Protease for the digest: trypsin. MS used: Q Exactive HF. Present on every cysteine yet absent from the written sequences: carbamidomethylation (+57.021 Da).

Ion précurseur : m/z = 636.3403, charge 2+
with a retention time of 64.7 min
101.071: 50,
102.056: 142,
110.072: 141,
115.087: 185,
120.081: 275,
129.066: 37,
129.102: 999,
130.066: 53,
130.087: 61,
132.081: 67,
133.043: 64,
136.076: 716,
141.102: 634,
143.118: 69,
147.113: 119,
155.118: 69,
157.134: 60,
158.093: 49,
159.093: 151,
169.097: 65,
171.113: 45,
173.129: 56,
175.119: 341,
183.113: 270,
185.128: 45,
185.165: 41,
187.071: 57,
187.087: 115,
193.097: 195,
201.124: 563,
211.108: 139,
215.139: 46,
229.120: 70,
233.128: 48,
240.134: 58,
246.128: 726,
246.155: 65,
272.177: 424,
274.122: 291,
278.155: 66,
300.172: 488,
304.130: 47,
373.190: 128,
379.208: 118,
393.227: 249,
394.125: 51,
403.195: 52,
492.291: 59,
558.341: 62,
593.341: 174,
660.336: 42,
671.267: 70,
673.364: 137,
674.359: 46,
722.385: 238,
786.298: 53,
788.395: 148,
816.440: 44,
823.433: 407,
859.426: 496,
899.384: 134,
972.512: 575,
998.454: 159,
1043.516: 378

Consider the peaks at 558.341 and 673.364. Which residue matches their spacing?
The spacing comes out at 115.023. That corresponds to aspartate (D), residue mass 115.027.

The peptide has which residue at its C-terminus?
It is arginine (R).

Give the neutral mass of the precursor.
M = (m/z − 1.00728) × 2 = 1270.666 Da.

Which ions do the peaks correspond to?
175.119: y1 +R
246.155: y2 +A
558.341: y5 +QLA
673.364: y6 +D
788.395: y7 +D
859.426: y8 +A
972.512: y9 +I
300.172: b2 +IW
158.093: y1-17
272.177: a2
101.071: Q immonium
159.093: W immonium

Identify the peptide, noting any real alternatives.
#1 IWIADDQLAAR (prob. 99%)
Likely also present: EVGYTETIFGR (2+), giving b2 229.120, y3 379.208, y4 492.291, y5 593.341, y6 722.385, y7 823.433, y9 1043.516